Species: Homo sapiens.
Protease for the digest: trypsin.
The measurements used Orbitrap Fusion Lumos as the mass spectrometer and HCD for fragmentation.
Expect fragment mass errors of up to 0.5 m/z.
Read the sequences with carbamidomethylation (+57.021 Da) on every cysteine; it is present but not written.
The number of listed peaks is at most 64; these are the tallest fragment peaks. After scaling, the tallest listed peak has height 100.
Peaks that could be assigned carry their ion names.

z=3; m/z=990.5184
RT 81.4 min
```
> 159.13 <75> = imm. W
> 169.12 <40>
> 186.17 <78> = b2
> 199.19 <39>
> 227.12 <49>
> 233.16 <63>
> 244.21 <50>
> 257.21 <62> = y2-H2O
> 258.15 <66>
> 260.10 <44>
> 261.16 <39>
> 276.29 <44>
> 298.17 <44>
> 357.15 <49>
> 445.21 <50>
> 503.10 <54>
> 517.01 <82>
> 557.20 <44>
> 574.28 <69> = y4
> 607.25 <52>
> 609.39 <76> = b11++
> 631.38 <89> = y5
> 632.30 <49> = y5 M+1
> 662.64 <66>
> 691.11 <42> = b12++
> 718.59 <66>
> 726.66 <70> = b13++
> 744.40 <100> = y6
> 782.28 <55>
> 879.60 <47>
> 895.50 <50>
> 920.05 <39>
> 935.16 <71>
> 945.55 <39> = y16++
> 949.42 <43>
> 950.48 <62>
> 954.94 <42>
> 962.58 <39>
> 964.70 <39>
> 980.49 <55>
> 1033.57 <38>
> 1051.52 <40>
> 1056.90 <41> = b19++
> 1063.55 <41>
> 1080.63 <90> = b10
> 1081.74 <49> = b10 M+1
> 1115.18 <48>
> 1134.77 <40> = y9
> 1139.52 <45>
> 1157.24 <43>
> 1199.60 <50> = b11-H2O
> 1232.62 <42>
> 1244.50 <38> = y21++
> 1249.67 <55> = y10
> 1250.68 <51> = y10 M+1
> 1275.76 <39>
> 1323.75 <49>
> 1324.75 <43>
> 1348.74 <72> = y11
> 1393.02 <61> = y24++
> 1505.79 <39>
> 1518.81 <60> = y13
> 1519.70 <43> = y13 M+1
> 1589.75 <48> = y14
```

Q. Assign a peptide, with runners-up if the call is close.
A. GKPEAHFSLIHYAGIVDYNIIGWLQK
Estimated confidence: probable, 90%

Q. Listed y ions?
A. y4, y5, y6, y9, y10, y11, y13, y14, y16, y21 and y24.

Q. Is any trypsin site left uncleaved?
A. Zero missed sites.

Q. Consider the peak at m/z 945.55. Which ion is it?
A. That's y16++ at m/z 945.55, in other words the last 16 residues (HYAGIVDYNIIGWLQK), charge 2+.